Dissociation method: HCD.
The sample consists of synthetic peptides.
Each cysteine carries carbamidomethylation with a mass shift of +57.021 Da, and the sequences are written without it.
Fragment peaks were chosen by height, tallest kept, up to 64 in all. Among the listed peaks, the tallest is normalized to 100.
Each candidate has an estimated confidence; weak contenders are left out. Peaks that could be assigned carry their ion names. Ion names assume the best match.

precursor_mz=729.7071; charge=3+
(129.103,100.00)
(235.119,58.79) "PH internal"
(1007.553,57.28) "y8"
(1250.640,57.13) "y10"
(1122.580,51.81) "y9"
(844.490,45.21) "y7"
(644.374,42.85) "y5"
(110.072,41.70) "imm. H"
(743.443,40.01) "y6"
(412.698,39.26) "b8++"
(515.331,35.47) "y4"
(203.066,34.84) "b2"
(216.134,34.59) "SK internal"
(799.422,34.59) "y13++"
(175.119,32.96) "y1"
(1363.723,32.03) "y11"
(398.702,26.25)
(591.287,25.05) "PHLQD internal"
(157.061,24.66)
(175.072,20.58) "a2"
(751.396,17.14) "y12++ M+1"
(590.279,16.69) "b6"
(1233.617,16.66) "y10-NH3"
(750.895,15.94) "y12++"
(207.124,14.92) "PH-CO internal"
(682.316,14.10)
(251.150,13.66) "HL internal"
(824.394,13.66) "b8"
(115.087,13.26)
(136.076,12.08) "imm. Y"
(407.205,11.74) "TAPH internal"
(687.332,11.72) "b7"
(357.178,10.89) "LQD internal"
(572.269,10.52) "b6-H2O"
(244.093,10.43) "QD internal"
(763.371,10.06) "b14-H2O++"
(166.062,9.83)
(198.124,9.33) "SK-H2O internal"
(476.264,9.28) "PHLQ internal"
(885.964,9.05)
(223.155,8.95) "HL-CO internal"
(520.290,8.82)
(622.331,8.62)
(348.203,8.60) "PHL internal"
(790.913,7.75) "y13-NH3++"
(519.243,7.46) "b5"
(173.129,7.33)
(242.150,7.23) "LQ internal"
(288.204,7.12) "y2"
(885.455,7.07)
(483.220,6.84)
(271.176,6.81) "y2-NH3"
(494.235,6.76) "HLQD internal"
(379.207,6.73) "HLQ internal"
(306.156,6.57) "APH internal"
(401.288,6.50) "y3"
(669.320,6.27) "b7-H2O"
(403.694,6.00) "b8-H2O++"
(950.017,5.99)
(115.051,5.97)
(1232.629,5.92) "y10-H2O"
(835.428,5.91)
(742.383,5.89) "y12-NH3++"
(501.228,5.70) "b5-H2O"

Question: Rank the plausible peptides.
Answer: SDSKTAPHLQDYTVENLIR
Certainty: firm, 99%

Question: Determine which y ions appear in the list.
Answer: y1, y2, y3, y4, y5, y6, y7, y8, y9, y10, y11, y12 and y13.

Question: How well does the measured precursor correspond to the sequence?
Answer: The expected m/z is 729.7062, making the error +1.2 ppm.

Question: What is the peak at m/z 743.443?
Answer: That's y6 at m/z 743.443, in other words the last 6 residues (VENLIR), charge 1+.

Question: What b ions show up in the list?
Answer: b2, b5, b6, b7 and b8.